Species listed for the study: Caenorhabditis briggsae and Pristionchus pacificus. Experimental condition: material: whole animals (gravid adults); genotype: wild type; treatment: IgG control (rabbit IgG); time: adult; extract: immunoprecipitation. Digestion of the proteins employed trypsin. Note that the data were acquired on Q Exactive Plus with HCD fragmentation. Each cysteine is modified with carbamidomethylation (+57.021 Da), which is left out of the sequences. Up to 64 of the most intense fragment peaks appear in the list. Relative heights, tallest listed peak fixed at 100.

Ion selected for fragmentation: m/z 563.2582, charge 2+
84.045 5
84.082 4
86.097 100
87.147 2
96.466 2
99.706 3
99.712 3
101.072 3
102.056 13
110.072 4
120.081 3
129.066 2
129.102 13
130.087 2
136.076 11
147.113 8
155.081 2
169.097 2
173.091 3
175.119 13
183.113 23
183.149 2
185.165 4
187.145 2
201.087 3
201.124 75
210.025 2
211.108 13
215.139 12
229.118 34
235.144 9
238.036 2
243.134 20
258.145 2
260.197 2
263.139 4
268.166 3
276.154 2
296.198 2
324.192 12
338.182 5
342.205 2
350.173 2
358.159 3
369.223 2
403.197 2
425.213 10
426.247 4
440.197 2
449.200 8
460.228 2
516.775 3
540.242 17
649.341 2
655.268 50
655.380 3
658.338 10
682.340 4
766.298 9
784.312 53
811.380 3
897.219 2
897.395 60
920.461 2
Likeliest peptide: EVLEDDSYR [confident]
Mods: none
Chemical formula: C47H72N12O20
Calculated monoisotopic mass: 1124.4986 Da
Precursor mass error: +2.9 ppm
Explained intensity: 77%
Bonds covered: 7 of 8
From protein: glucuronosyltransferase (WBGene00091933, A0A2A6CZ85)
Species: Pristionchus pacificus
Order not shown by the fragments: E1-V2
Annotation: 84.045 imm E-H2O, 86.097 imm L/I, 102.056 a1, 136.076 imm Y, 175.119 y1, 201.124 a2, 211.108 b2-H2O, 215.139 internal LE-CO, 229.118 b2, 243.134 internal LE, 324.192 b3-H2O, 338.182 y2, 342.205 b3, 358.159 internal LED, 425.213 y3, 440.197 y7-H2O^2, 449.200 y7^2, 540.242 y4, 655.268 y5, 766.298 y6-H2O, 784.312 y6, 897.395 y7